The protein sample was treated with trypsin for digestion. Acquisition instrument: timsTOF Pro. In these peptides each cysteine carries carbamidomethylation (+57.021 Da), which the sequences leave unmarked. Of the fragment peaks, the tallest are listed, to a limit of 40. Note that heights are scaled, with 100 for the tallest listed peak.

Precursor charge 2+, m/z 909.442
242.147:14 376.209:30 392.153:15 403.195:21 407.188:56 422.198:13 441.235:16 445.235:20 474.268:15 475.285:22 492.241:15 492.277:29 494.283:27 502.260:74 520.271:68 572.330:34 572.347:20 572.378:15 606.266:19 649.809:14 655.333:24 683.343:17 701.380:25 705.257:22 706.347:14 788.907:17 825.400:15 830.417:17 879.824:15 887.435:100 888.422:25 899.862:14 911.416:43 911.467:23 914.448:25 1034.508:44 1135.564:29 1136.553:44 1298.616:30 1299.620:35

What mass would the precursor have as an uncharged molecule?
The m/z less the proton mass (1.00728), all multiplied by 2, is 1816.869 Da.

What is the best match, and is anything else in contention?
GSVYIYTFGEEPTLNK
Posterior probability: 0.99
Alternatives: none found

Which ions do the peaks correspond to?
407.188 (b4) | 475.285 (y4) | 492.277 (a5) | 502.260 (b5-H2O) | 520.271 (b5) | 572.347 (y5) | 649.809 (y11++) | 683.343 (b6) | 701.380 (y6) | 706.347 (y12++) | 830.417 (y7) | 887.435 (y8) | 1034.508 (y9) | 1135.564 (y10) | 1298.616 (y11) | 1299.620 (y11 13C)

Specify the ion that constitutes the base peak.
Assignment for m/z 887.435: y8, i.e. the last 8 residues (GEEPTLNK), charge 1+.

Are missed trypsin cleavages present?
Missed cleavages: none.

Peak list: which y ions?
y4, y5, y6, y7, y8, y9, y10, y11 and y12.